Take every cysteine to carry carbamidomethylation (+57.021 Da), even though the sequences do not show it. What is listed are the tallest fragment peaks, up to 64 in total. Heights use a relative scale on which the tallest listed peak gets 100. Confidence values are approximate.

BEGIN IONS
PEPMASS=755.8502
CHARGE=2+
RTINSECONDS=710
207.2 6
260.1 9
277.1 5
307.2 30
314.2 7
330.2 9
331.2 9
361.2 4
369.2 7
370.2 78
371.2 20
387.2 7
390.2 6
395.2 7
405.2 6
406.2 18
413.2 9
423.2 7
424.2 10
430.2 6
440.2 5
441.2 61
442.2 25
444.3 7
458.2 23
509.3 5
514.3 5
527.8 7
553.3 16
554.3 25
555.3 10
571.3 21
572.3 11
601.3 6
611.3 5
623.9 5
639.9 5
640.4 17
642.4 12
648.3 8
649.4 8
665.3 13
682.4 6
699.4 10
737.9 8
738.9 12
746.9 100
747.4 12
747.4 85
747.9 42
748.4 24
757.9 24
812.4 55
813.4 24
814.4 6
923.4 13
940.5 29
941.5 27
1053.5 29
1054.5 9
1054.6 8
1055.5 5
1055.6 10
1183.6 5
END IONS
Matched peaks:
307.2,y2
406.2,y3
640.4,y5
812.4,y7
940.5,y8
1053.5,y9
648.3,y12²⁺
330.2,b3
387.2,b4
458.2,b5
571.3,b6
699.4,b7
923.4,y8-NH3
369.2,b4-H2O
370.2,b4-NH3
440.2,b5-H2O
441.2,b5-NH3
554.3,b6-NH3
682.4,b7-NH3
430.2,a5
553.3,y4 or b6-H2O
746.9,precursor-H2O²⁺
371.2,b4-NH3 13C
442.2,b5-NH3 13C
555.3,b6-NH3 13C
572.3,b6 13C
813.4,y7 13C
1054.5,y9 13C
Putative IDs:
1. QSNGAIQGDSFVCK (0.99)
Molecular formula: C62H99N19O23S | Error: -1.6 ppm | Protein: Cell wall protein ECM33 (ECM33, P38248) | Precursor neutral mass: 1509.686 Da | Cleavage: one end was not made by the enzyme | Order taken from the database: Q1-S2, G8-D9, S10-F11, C13-K14

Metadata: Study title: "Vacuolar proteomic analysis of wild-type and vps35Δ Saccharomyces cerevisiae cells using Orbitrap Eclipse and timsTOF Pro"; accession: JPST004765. Source organism: Saccharomyces cerevisiae. Experimental condition: strain: BY4741; material: isolated vacuoles; genotype: wild type; time: stationary phase. Protease for the digest: trypsin. Fragment m/z values are accurate only to about 0.5.